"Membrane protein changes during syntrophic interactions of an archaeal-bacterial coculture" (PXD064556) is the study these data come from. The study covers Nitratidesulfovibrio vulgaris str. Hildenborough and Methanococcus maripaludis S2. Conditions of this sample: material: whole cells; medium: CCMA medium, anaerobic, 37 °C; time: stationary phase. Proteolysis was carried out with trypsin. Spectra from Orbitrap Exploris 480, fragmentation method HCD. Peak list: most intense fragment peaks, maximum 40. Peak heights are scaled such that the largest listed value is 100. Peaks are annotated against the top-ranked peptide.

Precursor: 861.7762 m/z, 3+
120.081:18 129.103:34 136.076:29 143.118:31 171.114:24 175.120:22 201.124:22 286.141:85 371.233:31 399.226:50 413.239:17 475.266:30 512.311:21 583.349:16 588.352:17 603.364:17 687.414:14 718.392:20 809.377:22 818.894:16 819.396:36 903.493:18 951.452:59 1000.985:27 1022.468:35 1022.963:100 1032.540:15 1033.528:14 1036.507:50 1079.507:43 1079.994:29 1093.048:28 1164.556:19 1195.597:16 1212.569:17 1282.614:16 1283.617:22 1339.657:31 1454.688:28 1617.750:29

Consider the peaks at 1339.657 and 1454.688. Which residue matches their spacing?
Gap 115.031: aspartate (D), residue mass 115.027.

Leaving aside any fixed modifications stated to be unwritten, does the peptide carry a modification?
The answer is no.

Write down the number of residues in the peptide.
It contains 24 residues.

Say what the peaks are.
175.120 -> y1, 475.266 -> y4, 588.352 -> y5, 687.414 -> y6, 903.493 -> y8, 1032.540 -> y9, 1195.597 -> y10, 1339.657 -> y12, 1454.688 -> y13, 1617.750 -> y14, 809.377 -> y14++, 951.452 -> y17++, 1000.985 -> y18++, 1036.507 -> y19++, 1093.048 -> y20++, 171.114 -> b2, 286.141 -> b3, 399.226 -> b4, 512.311 -> b5, 583.349 -> b6, 143.118 -> a2, 371.233 -> a4, 413.239 -> internal DIIA, 136.076 -> imm(Y)

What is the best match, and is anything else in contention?
- AVDIIAVGNIYDGSYESEVIGKDR | confident, 99%

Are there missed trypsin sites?
1 missed: after K22.

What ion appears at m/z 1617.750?
The ion y14 accounts for m/z 1617.750: the last 14 residues (YDGSYESEVIGKDR), charge 1+.

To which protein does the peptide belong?
Transcriptional regulator, LysR Family Member (MMP1712, Q6LWJ7, Methanococcus maripaludis), residues 142 to 165.